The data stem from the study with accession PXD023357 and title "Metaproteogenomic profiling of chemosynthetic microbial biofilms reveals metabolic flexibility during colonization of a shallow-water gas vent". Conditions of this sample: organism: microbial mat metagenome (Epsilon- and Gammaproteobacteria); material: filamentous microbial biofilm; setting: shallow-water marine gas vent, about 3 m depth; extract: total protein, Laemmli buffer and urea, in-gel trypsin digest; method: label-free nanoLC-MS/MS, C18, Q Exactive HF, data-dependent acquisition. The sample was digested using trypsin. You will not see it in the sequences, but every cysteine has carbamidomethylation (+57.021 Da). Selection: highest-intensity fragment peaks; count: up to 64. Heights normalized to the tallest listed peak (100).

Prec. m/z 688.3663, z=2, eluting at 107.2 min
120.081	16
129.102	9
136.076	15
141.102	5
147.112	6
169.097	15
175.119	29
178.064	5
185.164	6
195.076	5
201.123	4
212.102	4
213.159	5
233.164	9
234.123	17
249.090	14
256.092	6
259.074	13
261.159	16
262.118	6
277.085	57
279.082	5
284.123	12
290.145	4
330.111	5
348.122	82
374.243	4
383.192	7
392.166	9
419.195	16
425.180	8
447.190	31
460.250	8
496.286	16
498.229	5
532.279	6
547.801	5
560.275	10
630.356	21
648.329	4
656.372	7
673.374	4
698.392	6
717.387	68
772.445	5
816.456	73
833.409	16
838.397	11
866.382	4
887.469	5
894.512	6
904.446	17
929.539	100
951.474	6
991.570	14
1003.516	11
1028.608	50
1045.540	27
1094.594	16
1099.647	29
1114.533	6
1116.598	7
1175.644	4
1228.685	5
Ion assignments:
175.119 → y(1)
185.164 → VL-28 internal
213.159 → VL internal
249.090 → a(2)
259.074 → b(2)-18
277.085 → b(2)
284.123 → b(3)-64
290.145 → y(2)
330.111 → b(3)-18
348.122 → b(3)
383.192 → b(4)-64
419.195 → a(4)
447.190 → b(4)
460.250 → y(4)
532.279 → a(5)
560.275 → b(5)
630.356 → y(6)
717.387 → y(7)
816.456 → y(8)
929.539 → y(9)
1028.608 → y(10)
1099.647 → y(11)
1228.685 → y(12)
Interpretation: M[+15.9949]EAVLVSGIAVDR
P(correct): 99%
Mass error: +0.3 ppm
Bond coverage: 10 of 12
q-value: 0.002
Observed mass: 1374.718 Da